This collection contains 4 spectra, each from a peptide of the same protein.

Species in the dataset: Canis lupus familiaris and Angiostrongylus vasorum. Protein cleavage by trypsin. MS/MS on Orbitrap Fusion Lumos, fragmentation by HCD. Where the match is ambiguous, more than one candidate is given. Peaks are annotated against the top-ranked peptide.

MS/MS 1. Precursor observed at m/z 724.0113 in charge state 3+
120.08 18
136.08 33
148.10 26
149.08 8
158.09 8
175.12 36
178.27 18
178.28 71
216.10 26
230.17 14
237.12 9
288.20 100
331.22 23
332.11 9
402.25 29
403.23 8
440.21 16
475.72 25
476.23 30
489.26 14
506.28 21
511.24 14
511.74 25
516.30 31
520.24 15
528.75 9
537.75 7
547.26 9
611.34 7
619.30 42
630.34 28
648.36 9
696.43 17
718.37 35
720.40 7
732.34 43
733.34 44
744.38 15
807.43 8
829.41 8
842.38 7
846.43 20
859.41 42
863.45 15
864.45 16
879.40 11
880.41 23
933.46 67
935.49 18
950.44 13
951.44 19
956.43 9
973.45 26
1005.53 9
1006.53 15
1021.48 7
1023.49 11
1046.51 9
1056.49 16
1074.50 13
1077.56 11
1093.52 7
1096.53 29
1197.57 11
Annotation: 175.12 is y1 | 288.20 is y2 | 403.23 is y3 | 619.30 is y5 | 718.37 is y6 | 846.43 is y7 | 933.46 is y8 | 1096.53 is y9 | 1197.57 is y10 | 331.22 is b1 | 402.25 is b2 | 516.30 is b3 | 630.34 is b4 | 744.38 is b5 | 859.41 is b6 | 973.45 is b7 | 1074.50 is b8 | 158.09 is y1-NH3 | 829.41 is y7-NH3 | 842.38 is b6-NH3 | 956.43 is b7-NH3 | 1056.49 is b8-H2O | 1046.51 is a8 | 216.10 is internal NT | 332.11 is internal SED | 136.08 is Imm-Y | 230.17 is intact tag
Sequences that fit:
#1 (+229.16)-TANNNDNTYSQVSEDLR, 0.99

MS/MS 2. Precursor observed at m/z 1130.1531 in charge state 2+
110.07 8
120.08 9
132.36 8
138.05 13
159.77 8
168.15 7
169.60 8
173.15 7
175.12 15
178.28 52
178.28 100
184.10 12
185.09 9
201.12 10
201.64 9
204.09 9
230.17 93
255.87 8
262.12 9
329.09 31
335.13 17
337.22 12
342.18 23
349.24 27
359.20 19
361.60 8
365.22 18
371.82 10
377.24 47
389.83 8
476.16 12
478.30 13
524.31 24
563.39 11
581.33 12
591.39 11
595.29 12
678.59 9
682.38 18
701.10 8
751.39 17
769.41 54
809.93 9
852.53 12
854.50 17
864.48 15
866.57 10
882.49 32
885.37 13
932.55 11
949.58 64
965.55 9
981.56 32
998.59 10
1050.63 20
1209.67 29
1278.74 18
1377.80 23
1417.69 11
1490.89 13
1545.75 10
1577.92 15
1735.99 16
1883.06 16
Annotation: 175.12 is y1 | 359.20 is y3 | 852.53 is y8 | 949.58 is y9 | 1050.63 is y10 | 1278.74 is y11 | 1377.80 is y12 | 1490.89 is y13 | 1577.92 is y14 | 1735.99 is y16 | 1883.06 is y17 | 377.24 is b1 | 524.31 is b2 | 581.33 is b3 | 682.38 is b4 | 769.41 is b5 | 882.49 is b6 | 981.56 is b7 | 1209.67 is b8 | 342.18 is y3-NH3 | 932.55 is y9-NH3 | 751.39 is b5-H2O | 864.48 is b6-H2O | 349.24 is a1 | 854.50 is a6 | 185.09 is internal PS | 201.12 is internal SI | 365.22 is internal PPGI | 478.30 is internal PPGIL | 591.39 is internal PPGILL | 120.08 is Imm-F | 230.17 is intact tag
Sequences that fit:
#1 (+229.16)-FFGTSIVK(+100.02)TPPGILLPSR, 0.90

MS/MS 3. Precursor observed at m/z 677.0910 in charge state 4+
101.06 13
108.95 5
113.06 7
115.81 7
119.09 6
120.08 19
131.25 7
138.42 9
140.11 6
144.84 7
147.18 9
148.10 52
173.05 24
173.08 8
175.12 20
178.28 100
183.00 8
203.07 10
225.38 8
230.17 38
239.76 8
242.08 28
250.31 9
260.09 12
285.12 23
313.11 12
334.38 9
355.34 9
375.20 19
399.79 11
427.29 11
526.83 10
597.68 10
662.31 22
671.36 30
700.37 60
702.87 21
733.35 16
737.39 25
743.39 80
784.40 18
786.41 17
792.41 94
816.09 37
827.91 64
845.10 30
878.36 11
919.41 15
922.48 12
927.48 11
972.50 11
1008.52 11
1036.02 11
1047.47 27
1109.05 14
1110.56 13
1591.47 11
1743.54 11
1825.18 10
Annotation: 175.12 is y1 | 375.20 is y3 | 662.31 is y6 | 733.35 is y7 | 919.41 is y9 | 1047.47 is y11 | 702.87 is y12++ | 784.40 is y13++ | 827.91 is y14++ | 671.36 is y15+++ | 700.37 is y16+++ | 743.39 is y17+++ | 792.41 is y18+++ | 816.09 is y19+++ | 845.10 is y20+++ | 173.05 is b2 | 260.09 is b3 | 922.48 is b14++ | 242.08 is b3-H2O | 313.11 is b4-H2O | 203.07 is internal DS | 120.08 is Imm-F | 230.17 is intact tag
Sequences that fit:
#1 GDSAFESK(+229.16)SYK(+229.16)GAGEAGTEAER, 0.99

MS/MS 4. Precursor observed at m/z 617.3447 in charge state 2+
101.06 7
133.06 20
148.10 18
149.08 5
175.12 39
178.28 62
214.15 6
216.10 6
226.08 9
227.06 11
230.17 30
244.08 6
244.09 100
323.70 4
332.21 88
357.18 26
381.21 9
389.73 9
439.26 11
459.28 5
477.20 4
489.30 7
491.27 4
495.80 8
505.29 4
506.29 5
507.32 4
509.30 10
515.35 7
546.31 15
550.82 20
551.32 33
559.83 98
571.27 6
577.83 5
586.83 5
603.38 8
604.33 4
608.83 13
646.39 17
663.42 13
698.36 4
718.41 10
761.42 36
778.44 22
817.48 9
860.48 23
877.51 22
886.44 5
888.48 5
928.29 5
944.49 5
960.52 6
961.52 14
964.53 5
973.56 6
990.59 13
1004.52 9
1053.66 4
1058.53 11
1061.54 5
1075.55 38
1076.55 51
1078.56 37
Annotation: 175.12 is y1 | 663.42 is y3 | 778.44 is y4 | 389.73 is y4++ | 877.51 is y5 | 439.26 is y5++ | 990.59 is y6 | 495.80 is y6++ | 559.83 is y7++ | 244.09 is b2 | 357.18 is b3 | 571.27 is b5 | 515.35 is y2-NH3 | 646.39 is y3-NH3 | 761.42 is y4-NH3 | 381.21 is y4-NH3++ | 860.48 is y5-NH3 | 973.56 is y6-NH3 | 550.82 is y7-H2O++ | 551.32 is y7-NH3++ | 226.08 is b2-H2O | 227.06 is b2-NH3 | 216.10 is a2 | 608.83 is precursor-NH3++ | 489.30 is internal MK(+229.16) | 604.33 is internal DMK(+229.16) | 230.17 is intact tag
Sequences that fit:
#1 DQLVDMK(+229.16)R, 0.99

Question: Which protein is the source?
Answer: Fibrinogen alpha chain (FGA, A0A8I3NBI4, Canis lupus).

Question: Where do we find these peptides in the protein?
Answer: TANNNDNTYSQVSEDLR (119-135), DQLVDMKR (161-168), FFGTSIVKTPPGILLPSR (565-582), GDSAFESKSYKGAGEAGTEAER (630-651).

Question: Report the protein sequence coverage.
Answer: 7% of the sequence (65 out of 907 residues).